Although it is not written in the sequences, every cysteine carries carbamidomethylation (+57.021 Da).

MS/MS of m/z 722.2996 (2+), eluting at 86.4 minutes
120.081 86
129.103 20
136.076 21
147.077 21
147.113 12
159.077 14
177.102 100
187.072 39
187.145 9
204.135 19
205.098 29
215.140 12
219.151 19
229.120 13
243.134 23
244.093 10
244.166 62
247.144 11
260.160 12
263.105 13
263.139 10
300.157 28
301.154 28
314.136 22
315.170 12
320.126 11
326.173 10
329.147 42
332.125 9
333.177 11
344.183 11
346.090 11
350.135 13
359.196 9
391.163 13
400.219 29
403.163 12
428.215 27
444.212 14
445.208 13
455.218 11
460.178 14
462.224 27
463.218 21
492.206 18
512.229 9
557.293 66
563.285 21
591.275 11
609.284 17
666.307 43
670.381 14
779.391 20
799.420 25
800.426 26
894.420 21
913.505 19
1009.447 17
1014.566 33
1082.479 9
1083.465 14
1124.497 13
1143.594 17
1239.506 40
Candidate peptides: {"GFDDDDLGFEEGK": "99%"}
Elemental formula: C62H86N14O26 | Monoisotopic mass: 1442.5838 Da | Measured neutral mass: 1442.585 Da | Residues the ladder does not order: G1-F2
Identified fragments: 147.113 -> y1, 204.135 -> y2, 333.177 -> y3, 462.224 -> y4, 609.284 -> y5, 666.307 -> y6, 779.391 -> y7, 894.420 -> y8, 1009.447 -> y9, 1239.506 -> y11, 205.098 -> b2, 320.126 -> b3, 129.103 -> y1-H2O, 315.170 -> y3-H2O, 444.212 -> y4-H2O, 591.275 -> y5-H2O, 177.102 -> a2, 346.090 -> internal DDD, 120.081 -> F immonium

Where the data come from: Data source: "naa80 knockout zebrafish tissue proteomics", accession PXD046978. The material is from Danio rerio. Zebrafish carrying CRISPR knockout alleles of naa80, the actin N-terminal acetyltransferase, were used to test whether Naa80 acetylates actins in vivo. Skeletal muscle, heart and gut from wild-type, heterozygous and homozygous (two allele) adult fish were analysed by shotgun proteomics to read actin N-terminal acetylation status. Sample details: material: gut; genotype: wild type. Proteins were digested with trypsin. Precursors were fragmented using HCD; instrument: Orbitrap Exploris 480.